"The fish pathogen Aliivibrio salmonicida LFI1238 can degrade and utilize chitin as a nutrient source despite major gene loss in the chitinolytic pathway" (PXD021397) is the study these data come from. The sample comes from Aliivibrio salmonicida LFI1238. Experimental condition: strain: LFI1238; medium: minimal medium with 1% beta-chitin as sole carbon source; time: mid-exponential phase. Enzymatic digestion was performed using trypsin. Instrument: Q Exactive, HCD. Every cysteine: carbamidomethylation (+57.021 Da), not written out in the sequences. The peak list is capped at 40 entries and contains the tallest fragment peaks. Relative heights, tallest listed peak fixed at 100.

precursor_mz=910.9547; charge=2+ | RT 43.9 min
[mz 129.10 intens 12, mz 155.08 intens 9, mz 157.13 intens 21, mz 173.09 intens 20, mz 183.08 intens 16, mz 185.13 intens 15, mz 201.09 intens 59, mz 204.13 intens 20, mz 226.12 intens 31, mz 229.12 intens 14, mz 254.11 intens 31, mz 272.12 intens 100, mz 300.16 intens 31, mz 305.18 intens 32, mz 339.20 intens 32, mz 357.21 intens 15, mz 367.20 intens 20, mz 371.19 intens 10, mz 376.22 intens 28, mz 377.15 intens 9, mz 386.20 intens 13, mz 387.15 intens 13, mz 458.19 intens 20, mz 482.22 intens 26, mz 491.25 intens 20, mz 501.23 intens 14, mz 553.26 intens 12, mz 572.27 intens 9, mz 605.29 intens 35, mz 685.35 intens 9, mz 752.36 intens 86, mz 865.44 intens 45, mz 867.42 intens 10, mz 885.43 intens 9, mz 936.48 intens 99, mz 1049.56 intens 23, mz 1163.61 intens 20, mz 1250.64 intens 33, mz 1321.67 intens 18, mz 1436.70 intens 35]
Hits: {"EAAIDASNIAIFNDATGK": 0.99}
Modifications: none
Elemental formula: C78H125N21O29
Calculated mass: 1819.8952 Da
Precursor error: -0.2 ppm
Matched intensity: 86%
Cleavages seen: 15 of 17
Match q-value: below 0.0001
Organism: Aliivibrio salmonicida
Measured neutral mass: 1819.895 Da
Residues the ladder does not order: E1-A2, G17-K18
Explained peaks:
y2+ 204.13
y3+ 305.18
y4+ 376.22
y5+ 491.25
y6+ 605.29
y7+ 752.36
y8+ 865.44
y9+ 936.48
y10+ 1049.56
y11+ 1163.61
y12+ 1250.64
y13+ 1321.67
y14+ 1436.70
b2+ 201.09
b3+ 272.12
b9+ 885.43
y1-H2O+ 129.10
b2-H2O+ 183.08
b3-H2O+ 254.11
b4-H2O+ 367.20
b5-H2O+ 482.22
b6-H2O+ 553.26
b9-H2O+ 867.42
a2+ 173.09
internal-AI-CO 157.13
internal-AI 185.13
internal-ID 229.12
internal-AID 300.16
internal-AAID 371.19
internal-FND 377.15
internal-ASNI 386.20